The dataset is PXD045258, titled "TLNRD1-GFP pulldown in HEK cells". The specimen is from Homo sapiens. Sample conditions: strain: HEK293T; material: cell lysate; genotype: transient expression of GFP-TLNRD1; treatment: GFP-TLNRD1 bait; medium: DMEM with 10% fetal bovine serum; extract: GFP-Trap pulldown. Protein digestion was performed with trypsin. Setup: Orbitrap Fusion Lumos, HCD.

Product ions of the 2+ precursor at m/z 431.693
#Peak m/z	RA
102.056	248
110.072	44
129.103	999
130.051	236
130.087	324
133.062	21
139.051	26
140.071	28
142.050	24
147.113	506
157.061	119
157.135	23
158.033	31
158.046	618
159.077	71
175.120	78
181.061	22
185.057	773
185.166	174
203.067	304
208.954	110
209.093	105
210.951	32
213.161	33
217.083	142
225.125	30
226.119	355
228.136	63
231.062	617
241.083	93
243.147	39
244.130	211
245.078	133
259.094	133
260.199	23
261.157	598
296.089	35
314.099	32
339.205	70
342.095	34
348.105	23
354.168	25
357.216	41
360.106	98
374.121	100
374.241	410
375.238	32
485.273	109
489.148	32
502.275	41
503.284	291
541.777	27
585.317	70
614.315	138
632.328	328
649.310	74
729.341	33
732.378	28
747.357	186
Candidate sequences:
1. N(+0.98)DEELNK: 99%
Formula: C34H55N9O17 | Matched intensity: 64% | Bond coverage: 6 of 6 | Observed mass: 861.371 Da
Peak labels: 129.103 y1-H2O, 231.062 b2, 261.157 y2, 147.113 y1, 374.241 y3, 632.328 y5, 130.087 y1-NH3, 203.067 a2, 503.284 y4, 102.056 immonium E, 244.130 y2-NH3, 747.357 y6, 217.083 int(DE-CO), 614.315 y5-H2O, 259.094 int(EE), 245.078 int(DE), 485.273 y4-H2O, 374.121 int(DEE), 360.106 b3, 241.083 int(EE-H2O), 228.136 int(LN), 357.216 y3-NH3, 243.147 y2-H2O, 342.095 b3-H2O, 729.341 y6-H2O, 489.148 b4